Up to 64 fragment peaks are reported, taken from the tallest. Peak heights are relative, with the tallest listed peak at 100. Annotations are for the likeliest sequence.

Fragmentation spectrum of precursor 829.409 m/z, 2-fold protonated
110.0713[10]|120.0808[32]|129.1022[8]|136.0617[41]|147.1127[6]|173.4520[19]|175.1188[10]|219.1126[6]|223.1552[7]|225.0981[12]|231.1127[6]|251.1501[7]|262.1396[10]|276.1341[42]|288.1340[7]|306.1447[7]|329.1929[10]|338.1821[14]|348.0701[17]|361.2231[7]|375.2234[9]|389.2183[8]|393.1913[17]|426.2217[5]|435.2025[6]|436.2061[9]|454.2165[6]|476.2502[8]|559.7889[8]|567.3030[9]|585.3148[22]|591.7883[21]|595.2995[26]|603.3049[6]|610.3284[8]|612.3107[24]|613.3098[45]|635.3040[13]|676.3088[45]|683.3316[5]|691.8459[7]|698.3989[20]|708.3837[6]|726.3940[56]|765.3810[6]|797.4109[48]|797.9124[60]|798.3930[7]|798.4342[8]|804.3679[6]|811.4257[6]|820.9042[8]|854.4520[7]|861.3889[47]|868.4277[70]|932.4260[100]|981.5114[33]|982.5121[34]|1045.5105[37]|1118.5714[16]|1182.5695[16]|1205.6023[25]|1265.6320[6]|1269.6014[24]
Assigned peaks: y1 +R = 175.1188, y3 +M[+15.9949]A = 393.1913, y6 +PAD = 676.3088, y7 +Q = 804.3679, y8 +G = 861.3889, y9 +A = 932.4260, y10 +I = 1045.5105, y11 +H = 1182.5695, y11++ = 591.7883, y12 +S = 1269.6014, y12++ = 635.3040, y13++ +I = 691.8459, y14++ +F = 765.3810, b3 +GAF = 276.1341, b4 +I = 389.2183, b5 +S = 476.2502, b6 +H = 613.3098, b7 +I = 726.3940, b9 +AG = 854.4520, b10 +Q = 982.5121, b13 +PAD = 1265.6320, y3-CH4SO = 329.1929, y6-CH4SO = 612.3107, y9-CH4SO = 868.4277, y10-CH4SO = 981.5114, y11-CH4SO = 1118.5714, y11-CH4SO++ = 559.7889, y12-CH4SO = 1205.6023, y12-CH4SO++ = 603.3049, y13-NH3++ = 683.3316, b6-H2O = 595.2995, b7-H2O = 708.3837, a4 = 361.2231, a6 = 585.3148, a7 = 698.3989, p-CH4SO++ = 797.4109, p-NH3++ = 820.9042, int AF = 219.1126, int HI-CO = 223.1552, int SH = 225.0981, int HI = 251.1501, int ISH = 338.1821, imm. H = 110.0713, imm. F = 120.0808, p-CH4SO++ isotope = 797.9124
Candidate: GAFISHIAGQPADM[+15.9949]AR (99%)
Modifications: oxidation on M14
Theoretical neutral mass: 1656.8042 Da
Matched intensity: 84%
Backbone bonds with an ion: 11 of 15
From protein: 3-amino-5-hydroxybenzoic acid synthase family protein (SMUL_1930, A0AA86E021)
Location: 124-139
Protein's organism: Sulfurospirillum multivorans
Observed mass: 1656.803 Da
Residues the ladder does not order: G1-A2, P11-D13, M14-A15

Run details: Organisms in this study: Sulfurospirillum multivorans and Sulfurospirillum cavolei NBRC 109482. Experimental condition: material: cells; extract: crude extract, short SDS gel cleanup. Digest: trypsin. The instrument in this experiment was Orbitrap Fusion; ions were fragmented by HCD.